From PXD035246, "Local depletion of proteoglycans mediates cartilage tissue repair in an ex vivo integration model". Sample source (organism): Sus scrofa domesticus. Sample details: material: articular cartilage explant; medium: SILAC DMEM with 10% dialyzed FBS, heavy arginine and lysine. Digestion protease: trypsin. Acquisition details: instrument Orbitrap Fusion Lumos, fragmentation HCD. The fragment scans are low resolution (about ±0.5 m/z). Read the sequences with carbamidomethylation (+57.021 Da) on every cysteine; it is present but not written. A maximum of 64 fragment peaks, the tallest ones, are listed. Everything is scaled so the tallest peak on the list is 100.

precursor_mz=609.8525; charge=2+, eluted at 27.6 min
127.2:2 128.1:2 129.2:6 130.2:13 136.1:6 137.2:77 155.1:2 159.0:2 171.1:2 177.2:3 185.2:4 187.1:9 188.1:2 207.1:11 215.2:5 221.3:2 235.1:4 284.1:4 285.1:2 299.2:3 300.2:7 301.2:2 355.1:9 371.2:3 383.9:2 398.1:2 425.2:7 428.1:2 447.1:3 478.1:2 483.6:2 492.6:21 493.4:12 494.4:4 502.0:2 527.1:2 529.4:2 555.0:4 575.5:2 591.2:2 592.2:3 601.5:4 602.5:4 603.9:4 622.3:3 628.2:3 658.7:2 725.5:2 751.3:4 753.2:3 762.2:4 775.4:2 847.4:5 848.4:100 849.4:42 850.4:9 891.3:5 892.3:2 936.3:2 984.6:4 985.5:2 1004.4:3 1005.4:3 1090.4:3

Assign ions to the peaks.
136.1 imm. Y, 185.2 y(1), 207.1 a(2), 235.1 b(2), 284.1 y(2), 371.2 b(3), 492.6 y(8)^2, 494.4 y(4), 725.5 b(6), 848.4 y(7), 849.4 y(7) iso1, 984.6 y(8), 985.5 y(8) iso1

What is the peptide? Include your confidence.
AYK[+8.0142]PEQPLVR[+10.0083] [0.99]